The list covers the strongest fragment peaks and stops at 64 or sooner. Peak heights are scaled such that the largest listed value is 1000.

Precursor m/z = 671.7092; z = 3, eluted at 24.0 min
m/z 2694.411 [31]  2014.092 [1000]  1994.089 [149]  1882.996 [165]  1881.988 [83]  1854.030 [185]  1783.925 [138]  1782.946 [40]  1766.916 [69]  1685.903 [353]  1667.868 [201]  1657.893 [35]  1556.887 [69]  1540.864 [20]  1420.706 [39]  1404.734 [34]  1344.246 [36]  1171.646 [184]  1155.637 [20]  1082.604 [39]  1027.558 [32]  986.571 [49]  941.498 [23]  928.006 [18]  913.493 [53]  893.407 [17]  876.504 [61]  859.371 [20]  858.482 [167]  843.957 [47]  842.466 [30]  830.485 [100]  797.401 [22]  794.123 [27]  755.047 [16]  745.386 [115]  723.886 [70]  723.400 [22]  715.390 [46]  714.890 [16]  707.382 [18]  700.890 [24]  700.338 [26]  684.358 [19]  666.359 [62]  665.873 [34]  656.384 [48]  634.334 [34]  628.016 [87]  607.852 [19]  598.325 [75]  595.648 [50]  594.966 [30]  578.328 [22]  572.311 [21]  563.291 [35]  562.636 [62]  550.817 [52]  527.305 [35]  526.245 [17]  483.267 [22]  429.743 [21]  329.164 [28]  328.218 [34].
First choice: (ac)-AGRISAFLKNAWAKEPVL
Estimated probability: 99%
PTMs: acetylation on the N-terminus
Calculated mass: 2012.1207 Da
Cleavages seen: 12 of 17
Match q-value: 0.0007
Measured neutral mass: 2012.106 Da
Labelled peaks:
m/z 2694.411 [31](n/a)  2014.092 [1000](n/a)  1994.089 [149](n/a)  1882.996 [165](b17+ M+1)  1881.988 [83](b17+)  1854.030 [185](a17+)  1783.925 [138](n/a)  1782.946 [40](b16+)  1766.916 [69](n/a)  1685.903 [353](b15+)  1667.868 [201](b15-H2O+)  1657.893 [35](n/a)  1556.887 [69](b14+)  1540.864 [20](n/a)  1420.706 [39](n/a)  1404.734 [34](n/a)  1344.246 [36](n/a)  1171.646 [184](b11+)  1155.637 [20](y10+)  1082.604 [39](b10-H2O+)  1027.558 [32](y9+)  986.571 [49](b9+)  941.498 [23](b17++)  928.006 [18](n/a)  913.493 [53](y8+)  893.407 [17](n/a)  876.504 [61](n/a)  859.371 [20](n/a)  858.482 [167](b8+)  843.957 [47](n/a)  842.466 [30](y7+)  830.485 [100](a8+)  797.401 [22](n/a)  794.123 [27](n/a)  755.047 [16](n/a)  745.386 [115](b7+)  723.886 [70](n/a)  723.400 [22](n/a)  715.390 [46](n/a)  714.890 [16](b13++)  707.382 [18](n/a)  700.890 [24](n/a)  700.338 [26](n/a)  684.358 [19](n/a)  666.359 [62](n/a)  665.873 [34](n/a)  656.384 [48](y6+)  634.334 [34](n/a)  628.016 [87](n/a)  607.852 [19](n/a)  598.325 [75](b6+)  595.648 [50](n/a)  594.966 [30](n/a)  578.328 [22](y10++)  572.311 [21](n/a)  563.291 [35](n/a)  562.636 [62](n/a)  550.817 [52](b10++)  527.305 [35](n/a)  526.245 [17](n/a)  483.267 [22](n/a)  429.743 [21](b8++)  329.164 [28](n/a)  328.218 [34](y3+).

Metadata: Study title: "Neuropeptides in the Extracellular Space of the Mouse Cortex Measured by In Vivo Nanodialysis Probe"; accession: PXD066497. Source species: Mus musculus. Undigested sample; no protease applied. MS used: timsTOF Pro.